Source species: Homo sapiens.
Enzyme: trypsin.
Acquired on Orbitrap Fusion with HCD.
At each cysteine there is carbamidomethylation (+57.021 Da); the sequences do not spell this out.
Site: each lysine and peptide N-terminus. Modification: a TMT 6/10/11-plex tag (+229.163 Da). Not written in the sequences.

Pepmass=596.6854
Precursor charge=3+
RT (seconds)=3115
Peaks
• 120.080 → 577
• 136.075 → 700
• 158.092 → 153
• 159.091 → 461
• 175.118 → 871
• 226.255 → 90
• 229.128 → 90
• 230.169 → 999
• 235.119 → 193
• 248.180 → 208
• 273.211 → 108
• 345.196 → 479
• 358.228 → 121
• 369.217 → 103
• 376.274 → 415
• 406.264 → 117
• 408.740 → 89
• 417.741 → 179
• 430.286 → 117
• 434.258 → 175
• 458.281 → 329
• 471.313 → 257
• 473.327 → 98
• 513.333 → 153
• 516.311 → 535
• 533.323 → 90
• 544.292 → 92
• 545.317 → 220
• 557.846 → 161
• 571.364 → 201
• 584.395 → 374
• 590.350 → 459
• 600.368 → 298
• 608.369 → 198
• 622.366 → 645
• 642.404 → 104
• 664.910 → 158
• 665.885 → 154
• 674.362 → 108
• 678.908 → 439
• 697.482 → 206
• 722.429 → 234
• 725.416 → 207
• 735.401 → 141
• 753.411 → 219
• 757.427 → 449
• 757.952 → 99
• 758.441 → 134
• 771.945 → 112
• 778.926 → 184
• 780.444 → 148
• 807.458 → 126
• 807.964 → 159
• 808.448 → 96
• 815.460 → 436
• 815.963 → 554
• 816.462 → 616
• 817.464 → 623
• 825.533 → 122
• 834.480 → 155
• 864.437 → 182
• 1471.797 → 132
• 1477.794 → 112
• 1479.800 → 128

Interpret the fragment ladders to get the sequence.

For precursor m/z 596.6854 and charge 3+: neutral mass 1787.034 Da.

From the C-terminus, the y series, with water plus one proton (19.018) as its origin:
y1 175.118: +156.100 = R
y(n) 545.317: +370.199 = residues left unassigned
y(n) 674.362: +129.045 = E
MH+ - last y ion: 1113.68 = residues left unassigned

Series: b; read from: N-terminus; start: a proton (1.007):
b1 345.196: +344.189 = D with the terminal +229.16
b2 458.281: +113.085 = L/I
b3 571.364: +113.083 = L/I
b4 642.404: +71.040 = A
b5 757.427: +115.023 = D

b 757.427 plus y 674.362 differs from the neutral mass plus two protons by 357.26 = K(+229.16)

Result: DLLADKE(370.199 Da)R, incomplete where a mass is shown. Mass does not tell L from I, so L stands for either.

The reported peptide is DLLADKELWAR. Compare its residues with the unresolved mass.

370.199 = LWA (calculated 370.200)
The whole peptide comes to 1787.035 Da, against 1787.034 measured.

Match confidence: very high
Peak annotations: y(1)-NH3 158.092; Imm-W 159.091; y(1) 175.118; y(2)-NH3 229.128; whole tag 230.169; b(1) 345.196; a(2) 430.286; b(2) 458.281; y(6)++ 516.311; y(4) 545.317; b(6)++ 557.846; b(3) 571.364; b(7)++ 622.366; b(4) 642.404; y(9)++ 665.885; y(5) 674.362; b(8)++ 678.908; y(10)++ 722.429; b(5) 757.427; b(9)++ 771.945; b(10)++ 807.458; b(10)++ iso1 807.964